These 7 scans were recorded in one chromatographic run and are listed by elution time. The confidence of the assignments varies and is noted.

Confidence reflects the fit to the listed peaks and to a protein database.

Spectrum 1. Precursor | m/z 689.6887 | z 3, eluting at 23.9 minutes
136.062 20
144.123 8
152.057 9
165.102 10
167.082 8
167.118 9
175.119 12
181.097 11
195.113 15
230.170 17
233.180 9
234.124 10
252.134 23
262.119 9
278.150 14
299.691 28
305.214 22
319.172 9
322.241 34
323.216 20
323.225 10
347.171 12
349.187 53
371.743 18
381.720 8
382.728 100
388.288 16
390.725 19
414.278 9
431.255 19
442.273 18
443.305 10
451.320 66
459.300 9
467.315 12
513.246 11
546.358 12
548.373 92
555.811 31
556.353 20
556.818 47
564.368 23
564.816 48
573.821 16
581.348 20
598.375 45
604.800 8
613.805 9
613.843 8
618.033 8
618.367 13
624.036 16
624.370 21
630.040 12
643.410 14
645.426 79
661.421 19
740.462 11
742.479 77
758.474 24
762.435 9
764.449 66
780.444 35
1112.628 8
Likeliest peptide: no confident match

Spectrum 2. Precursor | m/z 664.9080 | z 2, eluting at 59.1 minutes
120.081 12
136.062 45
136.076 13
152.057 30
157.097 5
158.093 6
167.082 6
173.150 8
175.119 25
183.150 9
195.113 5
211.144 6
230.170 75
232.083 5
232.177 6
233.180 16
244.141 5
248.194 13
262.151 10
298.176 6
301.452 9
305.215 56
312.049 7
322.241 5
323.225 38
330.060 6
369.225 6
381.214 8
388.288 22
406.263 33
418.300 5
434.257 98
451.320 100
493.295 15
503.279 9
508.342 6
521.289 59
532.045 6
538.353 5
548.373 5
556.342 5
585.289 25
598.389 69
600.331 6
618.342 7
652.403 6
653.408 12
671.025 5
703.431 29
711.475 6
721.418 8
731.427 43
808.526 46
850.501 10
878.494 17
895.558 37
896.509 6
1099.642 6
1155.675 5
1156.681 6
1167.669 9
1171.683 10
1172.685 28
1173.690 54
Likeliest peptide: no reliable match

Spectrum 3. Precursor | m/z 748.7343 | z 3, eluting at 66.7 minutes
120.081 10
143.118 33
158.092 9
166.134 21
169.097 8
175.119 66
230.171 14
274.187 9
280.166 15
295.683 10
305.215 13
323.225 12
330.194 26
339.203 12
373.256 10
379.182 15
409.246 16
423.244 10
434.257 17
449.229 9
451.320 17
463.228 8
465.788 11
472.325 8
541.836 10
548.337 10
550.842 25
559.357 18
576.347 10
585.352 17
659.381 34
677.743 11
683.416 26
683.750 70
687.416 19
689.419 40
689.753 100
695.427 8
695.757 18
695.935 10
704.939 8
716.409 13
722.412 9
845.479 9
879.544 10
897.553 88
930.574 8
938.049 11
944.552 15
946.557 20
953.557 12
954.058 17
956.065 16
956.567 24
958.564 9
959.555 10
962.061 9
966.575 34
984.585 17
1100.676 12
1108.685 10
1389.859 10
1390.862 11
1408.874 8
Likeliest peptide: no confident match

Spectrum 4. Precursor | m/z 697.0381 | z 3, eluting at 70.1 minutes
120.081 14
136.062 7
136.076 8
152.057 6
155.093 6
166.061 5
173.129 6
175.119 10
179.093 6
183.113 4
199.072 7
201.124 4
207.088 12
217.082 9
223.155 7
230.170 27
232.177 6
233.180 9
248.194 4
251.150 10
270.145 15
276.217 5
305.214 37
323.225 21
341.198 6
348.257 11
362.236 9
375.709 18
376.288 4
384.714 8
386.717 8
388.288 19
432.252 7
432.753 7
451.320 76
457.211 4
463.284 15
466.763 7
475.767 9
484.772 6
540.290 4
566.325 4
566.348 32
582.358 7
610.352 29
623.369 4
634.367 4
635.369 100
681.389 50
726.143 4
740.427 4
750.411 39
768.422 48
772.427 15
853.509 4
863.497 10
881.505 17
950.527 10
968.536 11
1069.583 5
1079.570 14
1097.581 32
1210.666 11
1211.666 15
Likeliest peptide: unidentified

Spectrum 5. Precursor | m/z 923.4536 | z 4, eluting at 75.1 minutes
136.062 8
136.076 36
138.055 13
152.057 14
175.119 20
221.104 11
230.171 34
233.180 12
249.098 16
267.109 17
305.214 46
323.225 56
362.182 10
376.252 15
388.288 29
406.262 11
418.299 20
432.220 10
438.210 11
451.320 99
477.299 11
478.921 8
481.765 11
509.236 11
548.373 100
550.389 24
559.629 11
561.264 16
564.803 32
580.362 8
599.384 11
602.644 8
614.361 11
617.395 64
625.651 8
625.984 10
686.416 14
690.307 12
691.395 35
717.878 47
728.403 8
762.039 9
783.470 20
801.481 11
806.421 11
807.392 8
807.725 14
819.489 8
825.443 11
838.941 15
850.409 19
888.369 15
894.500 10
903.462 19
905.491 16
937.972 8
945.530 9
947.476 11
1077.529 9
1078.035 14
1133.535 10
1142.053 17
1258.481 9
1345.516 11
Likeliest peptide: none found

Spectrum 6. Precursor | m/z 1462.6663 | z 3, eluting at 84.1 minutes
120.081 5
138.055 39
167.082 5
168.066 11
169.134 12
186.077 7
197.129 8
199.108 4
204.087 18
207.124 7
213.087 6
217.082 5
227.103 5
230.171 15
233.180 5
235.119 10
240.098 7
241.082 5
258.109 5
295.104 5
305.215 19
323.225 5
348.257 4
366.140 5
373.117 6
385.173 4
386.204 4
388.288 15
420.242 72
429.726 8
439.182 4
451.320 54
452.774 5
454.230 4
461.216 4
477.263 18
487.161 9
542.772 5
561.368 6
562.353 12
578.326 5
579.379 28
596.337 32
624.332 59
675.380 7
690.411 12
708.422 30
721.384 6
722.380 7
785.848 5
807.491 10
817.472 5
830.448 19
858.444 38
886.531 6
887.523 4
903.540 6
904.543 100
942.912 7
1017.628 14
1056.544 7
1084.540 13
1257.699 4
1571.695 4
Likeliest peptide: no confident match

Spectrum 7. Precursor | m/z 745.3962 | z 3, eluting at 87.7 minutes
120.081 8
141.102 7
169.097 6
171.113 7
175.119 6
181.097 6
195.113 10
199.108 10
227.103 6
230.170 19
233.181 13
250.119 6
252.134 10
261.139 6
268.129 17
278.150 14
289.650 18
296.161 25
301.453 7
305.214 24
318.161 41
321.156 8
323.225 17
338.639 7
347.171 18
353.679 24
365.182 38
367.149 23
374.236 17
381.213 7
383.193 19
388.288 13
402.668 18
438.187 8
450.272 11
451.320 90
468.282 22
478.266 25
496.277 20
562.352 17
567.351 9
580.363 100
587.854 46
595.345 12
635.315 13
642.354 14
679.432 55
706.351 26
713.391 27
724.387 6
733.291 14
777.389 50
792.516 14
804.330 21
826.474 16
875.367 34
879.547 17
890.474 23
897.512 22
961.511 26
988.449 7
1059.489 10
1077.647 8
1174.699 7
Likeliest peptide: no reliable match

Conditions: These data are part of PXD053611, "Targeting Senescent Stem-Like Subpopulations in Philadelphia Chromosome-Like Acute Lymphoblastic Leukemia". Species of origin: Mus musculus. Enzyme used for proteolysis: trypsin. Spectra were acquired by HCD fragmentation; the instrument was Q Exactive HF.